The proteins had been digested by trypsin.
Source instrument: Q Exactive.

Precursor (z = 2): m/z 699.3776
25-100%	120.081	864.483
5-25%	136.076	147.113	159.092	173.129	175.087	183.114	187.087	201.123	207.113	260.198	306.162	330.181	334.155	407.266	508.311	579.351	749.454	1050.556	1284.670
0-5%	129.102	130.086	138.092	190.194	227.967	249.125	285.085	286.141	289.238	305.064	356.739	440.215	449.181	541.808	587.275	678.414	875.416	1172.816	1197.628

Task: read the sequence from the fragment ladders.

The precursor, m/z 699.3776 with charge state 2+, has neutral mass 1396.741 Da.

The y series is read from the C-terminus and starts from water plus a proton (19.018):
y1 147.113: +128.095 = K
y2 260.198: +113.085 = L/I
y3 407.266: +147.068 = F
y4 508.311: +101.045 = T
y5 579.351: +71.040 = A
y6 678.414: +99.063 = V
y7 749.454: +71.040 = A
y8 864.483: +115.029 = D
y9 1050.556: +186.073 = W
y10 1197.628: +147.072 = F
y11 1284.670: +87.042 = S
Last y ion to whole peptide (MH+): 113.08 = L/I

Assigned peptide ISFWDAVATFIK, theoretical mass 1396.739 Da. Note that the steps do not separate L from I.

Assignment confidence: 99%
Assignments: 120.08: F immonium, 129.10: y1-H2O, 130.09: y1-NH3, 147.11: y1, 159.09: W immonium, 173.13: a2, 183.11: b2-H2O, 201.12: b2, 249.13: int(TF), 260.20: y2, 286.14: int(DAV), 306.16: int(FW-CO), 330.18: b3-H2O, 334.16: int(FW), 407.27: y3, 449.18: int(FWD), 508.31: y4, 579.35: y5, 678.41: y6, 749.45: y7, 864.48: y8, 1050.56: y9, 1197.63: y10, 1284.67: y11